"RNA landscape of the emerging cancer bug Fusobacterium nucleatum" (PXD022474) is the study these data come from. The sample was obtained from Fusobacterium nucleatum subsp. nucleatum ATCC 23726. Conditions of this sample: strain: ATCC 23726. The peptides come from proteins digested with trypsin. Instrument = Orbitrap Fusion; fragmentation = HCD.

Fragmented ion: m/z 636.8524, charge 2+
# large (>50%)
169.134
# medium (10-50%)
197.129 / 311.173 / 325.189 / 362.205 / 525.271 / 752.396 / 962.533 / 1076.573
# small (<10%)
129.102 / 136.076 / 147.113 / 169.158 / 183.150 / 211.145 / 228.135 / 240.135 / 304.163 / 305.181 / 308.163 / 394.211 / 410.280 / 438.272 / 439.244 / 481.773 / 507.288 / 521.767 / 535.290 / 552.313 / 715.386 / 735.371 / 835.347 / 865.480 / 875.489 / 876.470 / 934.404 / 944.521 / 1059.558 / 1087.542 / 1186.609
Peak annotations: 147.113 -> y1+ | 305.181 -> y3+ | 362.205 -> y4+ | 525.271 -> y5+ | 752.396 -> y7+ | 865.480 -> y8+ | 962.533 -> y9+ | 481.773 -> y9++ | 1076.573 -> y10+ | 197.129 -> b2+ | 311.173 -> b3+ | 129.102 -> y1-H2O+ | 735.371 -> y7-NH3+ | 944.521 -> y9-H2O+ | 1059.558 -> y10-NH3+ | 169.134 -> a2+ | 183.150 -> internal PI-CO | 211.145 -> internal PI | 228.135 -> internal IN | 325.189 -> internal NPI | 438.272 -> internal PINL | 136.076 -> imm(Y)
Best match: (+26.02)-AVNPINLYGGTK - 80%; alternatively something unlisted - 20%